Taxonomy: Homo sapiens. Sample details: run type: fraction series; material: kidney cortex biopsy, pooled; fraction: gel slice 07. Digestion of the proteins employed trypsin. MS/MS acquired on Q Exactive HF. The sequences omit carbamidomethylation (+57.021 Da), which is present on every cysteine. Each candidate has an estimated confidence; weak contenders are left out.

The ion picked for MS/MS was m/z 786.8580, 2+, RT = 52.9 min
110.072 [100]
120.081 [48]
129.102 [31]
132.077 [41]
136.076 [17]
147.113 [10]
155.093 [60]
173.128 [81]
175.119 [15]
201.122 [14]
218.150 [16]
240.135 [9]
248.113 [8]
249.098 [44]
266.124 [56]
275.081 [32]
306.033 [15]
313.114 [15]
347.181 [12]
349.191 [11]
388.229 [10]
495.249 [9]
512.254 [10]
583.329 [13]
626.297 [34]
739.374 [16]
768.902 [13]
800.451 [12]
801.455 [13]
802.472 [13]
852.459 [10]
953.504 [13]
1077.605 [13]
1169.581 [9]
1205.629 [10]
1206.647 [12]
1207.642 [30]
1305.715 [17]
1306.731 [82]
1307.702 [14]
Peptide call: NCETDTLINYMAK, firm
PTMs: only the fixed ones
Chemical formula: C65H105N17O24S2
Theoretical neutral mass: 1571.6960 Da
Explained intensity: 23%
Protein: Protein transport protein Sec24C (SEC24C, P53992)
Residues the ladder does not order: N1-C2, T4-D5
Assigned peaks: 129.102 is y1-H2O | 136.076 is imm. Y | 147.113 is y1 | 201.122 is y2-NH3 | 218.150 is y2 | 275.081 is b2 | 349.191 is y3 | 512.254 is y4 | 626.297 is y5 | 739.374 is y6 | 852.459 is y7 | 953.504 is y8 | 1169.581 is y10